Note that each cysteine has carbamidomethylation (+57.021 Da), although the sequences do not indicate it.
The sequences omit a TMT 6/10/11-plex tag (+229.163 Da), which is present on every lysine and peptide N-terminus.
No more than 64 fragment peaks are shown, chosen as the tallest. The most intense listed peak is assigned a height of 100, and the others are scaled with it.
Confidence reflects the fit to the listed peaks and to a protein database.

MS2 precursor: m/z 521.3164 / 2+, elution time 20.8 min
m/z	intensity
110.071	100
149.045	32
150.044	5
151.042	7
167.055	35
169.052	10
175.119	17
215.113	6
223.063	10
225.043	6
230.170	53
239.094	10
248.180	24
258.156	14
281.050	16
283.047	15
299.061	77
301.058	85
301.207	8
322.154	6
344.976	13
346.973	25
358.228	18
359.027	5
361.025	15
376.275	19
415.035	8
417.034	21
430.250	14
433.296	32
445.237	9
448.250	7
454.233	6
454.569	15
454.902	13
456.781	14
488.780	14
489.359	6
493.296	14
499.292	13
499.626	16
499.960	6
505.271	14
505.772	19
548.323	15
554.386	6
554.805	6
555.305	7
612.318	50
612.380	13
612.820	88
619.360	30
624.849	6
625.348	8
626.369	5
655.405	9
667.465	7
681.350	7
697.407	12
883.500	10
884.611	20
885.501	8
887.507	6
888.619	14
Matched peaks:
y1 +R	175.119
y6	612.380
b1 +A	301.207
b2 +E	430.250
b4 +PV	626.369
b5 +A	697.407
y2-NH3	215.113
cleaved tag	230.170
Top hit: AEPVAIGR (probable)
Modified residues: only the fixed ones | Molecular formula: C43[13C]4H81N12[15N]O13 | Monoisotopic mass: 1040.6181 Da | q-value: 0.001 | Source protein: NADPH-dependent glutamate synthase (gltA, A0ABX6NG49) | Protein positions: 396-403 | Organism: Oceanidesulfovibrio marinus | Residues whose order the peaks leave open: P3-V4, I6-G7

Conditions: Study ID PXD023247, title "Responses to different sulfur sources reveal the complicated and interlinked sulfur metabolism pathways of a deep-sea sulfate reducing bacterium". The sample is from Oceanidesulfovibrio marinus. Recorded for this sample: run type: fraction series; strain: CS1; material: cells. The peptides result from digestion with trypsin. The measurements used Q Exactive Plus as the mass spectrometer and HCD for fragmentation.